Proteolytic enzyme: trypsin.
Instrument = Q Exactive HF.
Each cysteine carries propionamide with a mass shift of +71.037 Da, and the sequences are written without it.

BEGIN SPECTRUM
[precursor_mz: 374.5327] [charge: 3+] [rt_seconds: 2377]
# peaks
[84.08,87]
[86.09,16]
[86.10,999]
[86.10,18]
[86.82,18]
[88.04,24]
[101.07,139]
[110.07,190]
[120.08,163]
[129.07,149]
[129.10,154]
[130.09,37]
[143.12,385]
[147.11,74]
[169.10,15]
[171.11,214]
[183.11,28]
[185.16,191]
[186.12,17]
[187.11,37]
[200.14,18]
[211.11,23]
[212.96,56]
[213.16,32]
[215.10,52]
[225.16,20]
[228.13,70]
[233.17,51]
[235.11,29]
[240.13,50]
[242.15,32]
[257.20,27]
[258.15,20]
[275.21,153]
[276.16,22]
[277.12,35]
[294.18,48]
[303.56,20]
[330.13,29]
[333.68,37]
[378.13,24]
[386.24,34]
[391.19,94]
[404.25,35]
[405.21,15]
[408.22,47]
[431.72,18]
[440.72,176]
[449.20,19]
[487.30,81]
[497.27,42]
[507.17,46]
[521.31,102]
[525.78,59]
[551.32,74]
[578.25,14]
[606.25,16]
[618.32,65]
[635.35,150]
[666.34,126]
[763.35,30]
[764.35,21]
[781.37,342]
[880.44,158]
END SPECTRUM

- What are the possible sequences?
  AGLVDDFEKK (99%)

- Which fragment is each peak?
  147.11: y1 +K | 275.21: y2 +K | 404.25: y3 +E | 551.32: y4 +F | 276.16: y4 2+ | 666.34: y5 +D | 333.68: y5 2+ | 781.37: y6 +D | 391.19: y6 2+ | 880.44: y7 +V | 440.72: y7 2+ | 497.27: y8 2+ +L | 525.78: y9 2+ +G | 129.07: b2 +AG | 242.15: b3 +L | 129.10: y1-H2O | 130.09: y1-NH3 | 257.20: y2-H2O | 386.24: y3-H2O | 763.35: y6-H2O | 764.35: y6-NH3 | 431.72: y7-H2O 2+ | 101.07: a2 | 143.12: int GL-CO | 171.11: int GL | 185.16: int LV-CO | 187.11: int VD-CO | 213.16: int LV | 215.10: int VD | 240.13: int EK-H2O | 258.15: int EK | 277.12: int FE | 330.13: int VDD | 378.13: int DDF | 507.17: int DDFE | 84.08: K-NH3 immonium | 86.10: L/I immonium | 88.04: D immonium | 120.08: F immonium

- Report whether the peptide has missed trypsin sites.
  The chain stayed uncut after K9, which makes 1.

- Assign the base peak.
  m/z: 86.10 | Ion: L/I immonium | Description: the immonium ion of leucine or isoleucine

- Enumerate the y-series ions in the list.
  y1, y2, y3, y4, y5, y6, y7, y8 and y9.

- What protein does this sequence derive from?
  ATP synthase peripheral stalk subunit d, mitochondrial (ATP5PD, P13620), residues 64 to 73; the same sequence is also encoded elsewhere (other genes: 1).